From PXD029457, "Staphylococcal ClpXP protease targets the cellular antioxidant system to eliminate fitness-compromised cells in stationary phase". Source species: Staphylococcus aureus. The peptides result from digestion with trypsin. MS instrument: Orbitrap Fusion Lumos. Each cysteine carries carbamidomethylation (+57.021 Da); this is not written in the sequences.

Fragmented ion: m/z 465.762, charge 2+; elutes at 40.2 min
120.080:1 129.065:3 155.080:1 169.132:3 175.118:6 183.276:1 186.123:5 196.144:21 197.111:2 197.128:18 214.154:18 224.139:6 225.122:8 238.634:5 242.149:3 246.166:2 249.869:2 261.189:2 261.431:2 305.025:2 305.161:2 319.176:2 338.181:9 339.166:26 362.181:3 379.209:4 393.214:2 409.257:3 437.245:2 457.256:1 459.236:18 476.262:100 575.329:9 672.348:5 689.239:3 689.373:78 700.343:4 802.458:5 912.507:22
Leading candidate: QINVPGFR
Probability correct: 99%
Modified residues: none
Bond coverage: 6 of 7
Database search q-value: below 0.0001
Taxon: Staphylococcus aureus
Residues the ladder does not order: G6-F7
Peaks accounted for: 120.08 (immonium F), 155.08 (PG internal), 169.13 (VP-CO internal), 175.12 (y1), 197.13 (VP internal), 214.15 (a2), 224.14 (b2-H2O), 225.12 (b2-NH3), 238.63 (y4^2), 242.15 (b2), 305.16 (y2-NH3), 338.18 (b3-H2O), 339.17 (b3-NH3), 362.18 (y3-NH3), 379.21 (y3), 393.21 (y7-NH3^2), 459.24 (y4-NH3), 476.26 (y4), 575.33 (y5), 672.35 (y6-NH3), 689.37 (y6), 802.46 (y7)